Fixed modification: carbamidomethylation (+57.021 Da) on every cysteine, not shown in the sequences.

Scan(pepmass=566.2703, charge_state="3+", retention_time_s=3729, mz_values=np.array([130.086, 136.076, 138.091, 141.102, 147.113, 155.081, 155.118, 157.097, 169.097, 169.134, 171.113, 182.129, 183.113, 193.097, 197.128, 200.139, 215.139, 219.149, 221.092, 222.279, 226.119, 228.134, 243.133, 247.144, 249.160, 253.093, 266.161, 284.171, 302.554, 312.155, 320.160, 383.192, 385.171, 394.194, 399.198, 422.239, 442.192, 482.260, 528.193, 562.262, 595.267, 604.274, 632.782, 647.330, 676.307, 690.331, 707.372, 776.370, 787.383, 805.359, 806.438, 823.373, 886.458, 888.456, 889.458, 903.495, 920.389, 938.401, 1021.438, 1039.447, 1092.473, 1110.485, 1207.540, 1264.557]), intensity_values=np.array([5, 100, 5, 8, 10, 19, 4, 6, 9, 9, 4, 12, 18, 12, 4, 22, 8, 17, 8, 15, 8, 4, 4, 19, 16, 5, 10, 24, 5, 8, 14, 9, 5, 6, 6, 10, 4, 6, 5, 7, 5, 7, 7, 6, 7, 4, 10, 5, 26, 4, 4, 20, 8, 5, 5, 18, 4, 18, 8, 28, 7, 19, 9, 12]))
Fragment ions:
y(1) +K 147.113
y(2) +H 284.171
y(3) +D 399.198
y(4) +Y 562.262
y(5) +N 676.307
y(6) +F 823.373
y(7) +D 938.401
y(8) +T 1039.447
y(9) +A 1110.485
y(10) +P 1207.540
y(10)²⁺ 604.274
y(11) +G 1264.557
y(11)²⁺ 632.782
b(2) +VG 157.097
b(3) +Y 320.160
y(1)-NH3 130.086
y(2)-H2O 266.161
y(6)-H2O 805.359
y(7)-H2O 920.389
y(8)-H2O 1021.438
y(9)-H2O 1092.473
y(10)-H2O²⁺ 595.267
internal PA-CO 141.102
internal GP 155.081
internal PA 169.097
internal IG 171.113
internal GY-CO 193.097
internal GY 221.092
internal GPA 226.119
internal DH 253.093
internal PATD 385.171
imm Y 136.076
ID: VGYIGPATDFNYDHK [0.99]
Mods: none
Formula: C78H109N19O24
Precursor error: -0.1 ppm
Backbone bonds with an ion: 13 of 14
From protein: NADH dehydrogenase [ubiquinone] iron-sulfur protein 1, mitochondrial (KK1_020182, A0A151U9N8)
Protein positions: 470-484
Protein's organism: Cajanus cajan

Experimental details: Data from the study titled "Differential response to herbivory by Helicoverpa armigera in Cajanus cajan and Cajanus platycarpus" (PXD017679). The sample was obtained from Cajanus cajan. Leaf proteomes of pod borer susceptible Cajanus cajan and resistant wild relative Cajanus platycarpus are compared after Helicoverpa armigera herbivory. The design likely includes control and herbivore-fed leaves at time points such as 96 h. Protein cleavage by trypsin. The mass spectrometer was Q Exactive HF.